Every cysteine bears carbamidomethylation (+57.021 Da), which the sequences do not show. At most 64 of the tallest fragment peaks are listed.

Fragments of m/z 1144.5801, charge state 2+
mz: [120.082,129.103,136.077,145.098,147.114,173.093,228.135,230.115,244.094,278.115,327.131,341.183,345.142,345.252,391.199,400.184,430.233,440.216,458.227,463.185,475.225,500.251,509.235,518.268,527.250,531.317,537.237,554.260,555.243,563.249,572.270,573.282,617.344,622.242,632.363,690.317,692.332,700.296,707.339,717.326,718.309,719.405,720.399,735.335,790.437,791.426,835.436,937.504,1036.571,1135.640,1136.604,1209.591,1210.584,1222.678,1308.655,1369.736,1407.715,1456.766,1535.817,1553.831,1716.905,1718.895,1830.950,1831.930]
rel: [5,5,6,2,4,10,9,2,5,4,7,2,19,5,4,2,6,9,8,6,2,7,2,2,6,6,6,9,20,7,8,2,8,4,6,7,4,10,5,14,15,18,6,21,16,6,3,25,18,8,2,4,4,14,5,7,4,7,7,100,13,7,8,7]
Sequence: TAGDLNYPSFSVVFASTGEVVK [near certain, 99%]
Formula: C104H158N24O34
Intensity explained: 79%
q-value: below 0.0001
Precursor neutral mass: 2287.146 Da
Matched peaks: {"y15": 1553.831, "y9": 937.504, "b7": 735.335, "b6-NH3": 555.243, "b4": 345.142, "y10": 1036.571, "y7": 719.405, "y8": 790.437, "b7-NH3": 718.309, "b7-H2O": 717.326, "y12": 1222.678, "y16": 1716.905, "b2": 173.093, "b6-H2O": 554.260, "b5-H2O": 440.216, "internal LN": 228.135, "y11": 1135.640, "b5": 458.227, "y17": 1830.950, "b6": 572.270, "y15-H2O": 1535.817, "b4-H2O": 327.131, "y13": 1369.736, "y14": 1456.766, "y5": 531.317, "a5": 430.233, "y6": 632.363, "Imm-Y": 136.077, "internal AGD": 244.094, "y1-H2O": 129.103, "a7": 707.339, "Imm-F": 120.082, "y3": 345.252, "internal NY": 278.115, "internal LNY": 391.199, "y1": 147.114, "a2": 145.098, "internal PSFSV": 518.268, "b3": 230.115, "internal GDLN": 400.184}

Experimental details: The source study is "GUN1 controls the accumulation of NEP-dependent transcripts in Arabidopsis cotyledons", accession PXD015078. Source organism: Arabidopsis thaliana. Recorded for this sample: strain: Col-0; genotype: wild type; material: seedlings (cotyledons); treatment: none (no lincomycin); time: 6 days after sowing; extract: soluble protein fraction. The digestion used trypsin. The instrument used was Q Exactive.